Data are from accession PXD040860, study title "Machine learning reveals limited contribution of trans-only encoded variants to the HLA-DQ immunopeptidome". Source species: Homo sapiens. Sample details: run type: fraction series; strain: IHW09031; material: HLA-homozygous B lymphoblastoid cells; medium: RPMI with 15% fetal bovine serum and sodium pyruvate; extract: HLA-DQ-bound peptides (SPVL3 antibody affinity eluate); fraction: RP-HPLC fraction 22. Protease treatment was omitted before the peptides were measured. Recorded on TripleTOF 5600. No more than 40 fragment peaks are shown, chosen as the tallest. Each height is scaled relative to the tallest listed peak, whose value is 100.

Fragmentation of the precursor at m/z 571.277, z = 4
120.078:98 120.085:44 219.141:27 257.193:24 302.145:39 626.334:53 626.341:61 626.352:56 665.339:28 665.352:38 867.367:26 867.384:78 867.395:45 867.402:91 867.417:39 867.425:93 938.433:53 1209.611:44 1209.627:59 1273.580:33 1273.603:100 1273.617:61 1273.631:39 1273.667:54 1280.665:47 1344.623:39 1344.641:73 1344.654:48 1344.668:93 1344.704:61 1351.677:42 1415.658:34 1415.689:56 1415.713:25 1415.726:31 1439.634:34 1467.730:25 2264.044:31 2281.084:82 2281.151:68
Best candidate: FVRFDSDAASQRM(ox)EPRAPW 90%
Mods: oxidation on M13
Elemental formula: C100H148N30O30S
Calculated monoisotopic mass: 2281.0698 Da
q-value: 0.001
Protein match: HLA class I histocompatibility antigen, A alpha chain (HLA-A, P04439)
Neutral mass: 2281.079 Da
Fragment assignments:
immonium F	120.078
b7	867.402
y10	1273.617
y5	626.341
y12	1415.689
b8	938.433
y11	1344.654
y10-CH4SO	1209.611
y2	302.145
b5	665.339